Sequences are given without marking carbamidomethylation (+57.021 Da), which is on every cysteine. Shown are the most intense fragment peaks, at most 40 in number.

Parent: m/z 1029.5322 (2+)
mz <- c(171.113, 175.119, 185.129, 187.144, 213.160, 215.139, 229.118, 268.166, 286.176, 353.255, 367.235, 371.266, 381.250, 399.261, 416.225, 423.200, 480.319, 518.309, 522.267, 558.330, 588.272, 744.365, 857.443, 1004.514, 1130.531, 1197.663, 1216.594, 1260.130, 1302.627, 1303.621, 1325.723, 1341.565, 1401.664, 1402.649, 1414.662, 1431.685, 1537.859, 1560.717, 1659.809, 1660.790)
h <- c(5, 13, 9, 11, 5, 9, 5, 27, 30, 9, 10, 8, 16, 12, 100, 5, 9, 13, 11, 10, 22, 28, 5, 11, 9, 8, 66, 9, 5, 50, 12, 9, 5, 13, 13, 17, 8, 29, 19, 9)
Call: LATIVEQSPDFIGVGDPSGR
Assignment confidence: 0.99
Modified residues: none | Precursor error: +3.4 ppm | Matched intensity: 78% | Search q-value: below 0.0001 | Organism: Myxococcus xanthus | Observed mass: 2057.050 Da
Labelled peaks: y1 (175.119), y4 (416.225), y6 (588.272), y8 (744.365), y9 (857.443), y10 (1004.514), y12 (1216.594), y13 (1303.621), y14 (1431.685), y15 (1560.717), y16 (1659.809), b2 (185.129), b3 (286.176), b4 (399.261), y14-NH3 (1414.662), b3-H2O (268.166), b4-H2O (381.250), b5-H2O (480.319), a4 (371.266), int(IG) (171.113), int(TI-CO) (187.144), int(IV) (213.160), int(TI) (215.139), int(VE) (229.118)

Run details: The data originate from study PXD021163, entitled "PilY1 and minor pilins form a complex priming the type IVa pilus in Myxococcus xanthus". The biological source of the sample is Myxococcus xanthus DK 1622. Sample details: strain: DK1622 derivative. The peptides result from digestion with trypsin. What were the spectra measured on? Q Exactive.